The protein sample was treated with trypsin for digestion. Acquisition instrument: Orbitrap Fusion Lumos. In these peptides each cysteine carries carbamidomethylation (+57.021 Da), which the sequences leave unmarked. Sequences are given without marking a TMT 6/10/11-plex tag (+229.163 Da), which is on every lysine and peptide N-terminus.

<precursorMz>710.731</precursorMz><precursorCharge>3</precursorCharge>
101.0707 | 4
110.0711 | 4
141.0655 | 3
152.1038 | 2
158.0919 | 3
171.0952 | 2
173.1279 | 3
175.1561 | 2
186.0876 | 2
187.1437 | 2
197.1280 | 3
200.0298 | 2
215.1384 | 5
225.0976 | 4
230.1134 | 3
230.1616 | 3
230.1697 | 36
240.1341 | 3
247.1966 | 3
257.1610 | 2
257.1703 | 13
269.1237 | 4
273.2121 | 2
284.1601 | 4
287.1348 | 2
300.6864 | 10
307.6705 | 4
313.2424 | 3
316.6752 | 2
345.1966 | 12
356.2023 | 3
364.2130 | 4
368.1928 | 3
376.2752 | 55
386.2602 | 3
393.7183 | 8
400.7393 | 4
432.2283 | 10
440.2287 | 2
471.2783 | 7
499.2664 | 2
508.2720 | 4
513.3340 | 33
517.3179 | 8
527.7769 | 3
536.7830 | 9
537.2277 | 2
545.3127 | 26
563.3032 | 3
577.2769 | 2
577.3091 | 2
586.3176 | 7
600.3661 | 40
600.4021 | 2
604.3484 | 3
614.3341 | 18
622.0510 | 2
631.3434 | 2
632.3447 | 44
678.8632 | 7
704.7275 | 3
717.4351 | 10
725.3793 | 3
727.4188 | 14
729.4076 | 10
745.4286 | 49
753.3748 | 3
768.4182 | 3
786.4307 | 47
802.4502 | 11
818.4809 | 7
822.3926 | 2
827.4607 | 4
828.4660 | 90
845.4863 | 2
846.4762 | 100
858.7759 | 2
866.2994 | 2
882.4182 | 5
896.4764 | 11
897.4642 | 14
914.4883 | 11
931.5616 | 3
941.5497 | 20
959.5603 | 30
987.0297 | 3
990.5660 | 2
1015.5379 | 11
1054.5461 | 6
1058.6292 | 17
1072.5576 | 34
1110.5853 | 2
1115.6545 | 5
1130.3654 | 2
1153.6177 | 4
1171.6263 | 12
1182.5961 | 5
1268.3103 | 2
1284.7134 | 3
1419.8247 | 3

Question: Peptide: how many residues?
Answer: Peptide length = 16 residues.

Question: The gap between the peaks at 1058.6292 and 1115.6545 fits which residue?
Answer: The spacing comes out at 57.0253. That corresponds to glycine (G), residue mass 57.0215.

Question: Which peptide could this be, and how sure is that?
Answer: DSISLTIVGTQGESHK
Conf.: 99%
Could also be: none close

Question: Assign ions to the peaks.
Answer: 101.0707 (imm. Q), 110.0711 (imm. H), 158.0919 (int QG-CO), 186.0876 (int QG), 187.1437 (int LT-CO), 197.1280 (int LT-H2O), 215.1384 (int LT), 225.0976 (int SH), 230.1134 (int TQ), 230.1697 (cleaved tag), 257.1703 (y2^2), 269.1237 (int GTQ-H2O), 287.1348 (int GTQ), 300.6864 (y3^2), 345.1966 (b1), 356.2023 (y4-H2O^2), 376.2752 (y1), 393.7183 (y5^2), 432.2283 (b2), 499.2664 (y7-H2O^2), 508.2720 (y7^2), 513.3340 (y2), 517.3179 (a3), 527.7769 (y8-H2O^2), 536.7830 (y8^2), 545.3127 (b3), 577.3091 (y9-H2O^2), 586.3176 (y9^2), 600.3661 (y3), 604.3484 (a4), 614.3341 (b4-H2O), 632.3447 (b4), 704.7275 (precursor-H2O^3), 717.4351 (a5), 727.4188 (b5-H2O), 729.4076 (y4), 745.4286 (b5), 768.4182 (y5-H2O), 786.4307 (y5), 818.4809 (a6), 828.4660 (b6-H2O), 846.4762 (b6), 896.4764 (y6-H2O), 897.4642 (y6-NH3), 914.4883 (y6), 931.5616 (a7), 941.5497 (b7-H2O), 959.5603 (b7), 1015.5379 (y7), 1054.5461 (y8-H2O), 1058.6292 (b8), 1072.5576 (y8), 1115.6545 (b9), 1153.6177 (y9-H2O), 1171.6263 (y9), 1284.7134 (y10)